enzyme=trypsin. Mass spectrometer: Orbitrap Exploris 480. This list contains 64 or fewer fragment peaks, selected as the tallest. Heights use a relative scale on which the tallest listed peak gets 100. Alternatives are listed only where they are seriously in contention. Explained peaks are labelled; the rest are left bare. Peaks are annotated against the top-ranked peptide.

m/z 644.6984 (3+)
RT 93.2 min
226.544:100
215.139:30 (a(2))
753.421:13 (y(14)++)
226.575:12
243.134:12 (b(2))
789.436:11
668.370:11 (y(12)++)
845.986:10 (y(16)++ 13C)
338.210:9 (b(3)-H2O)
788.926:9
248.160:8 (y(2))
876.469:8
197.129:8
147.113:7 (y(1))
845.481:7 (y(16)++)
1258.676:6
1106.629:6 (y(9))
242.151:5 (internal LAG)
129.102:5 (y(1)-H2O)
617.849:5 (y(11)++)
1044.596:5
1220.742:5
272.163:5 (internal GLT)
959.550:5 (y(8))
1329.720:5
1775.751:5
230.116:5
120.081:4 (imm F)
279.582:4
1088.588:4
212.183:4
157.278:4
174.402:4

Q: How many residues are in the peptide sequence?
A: Length: 18 residues.

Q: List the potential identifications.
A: ELLAGLTGAFVDRIVETK
Conf.: 0.99
Other contenders: -

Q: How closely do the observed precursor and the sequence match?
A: Since the calculated m/z is 644.6982, the error works out to +0.3 ppm.

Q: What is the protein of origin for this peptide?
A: CipC protein (FOMPIDRAFT_49484, S8G0A2, Fomitopsis schrenkii), residues 58 to 75.

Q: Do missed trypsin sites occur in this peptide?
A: Yes, 1; the enzyme did not cut after R13.

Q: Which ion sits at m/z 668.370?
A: At m/z 668.370 the ion is y(12)++, which denotes the last 12 residues (TGAFVDRIVETK), charge 2+.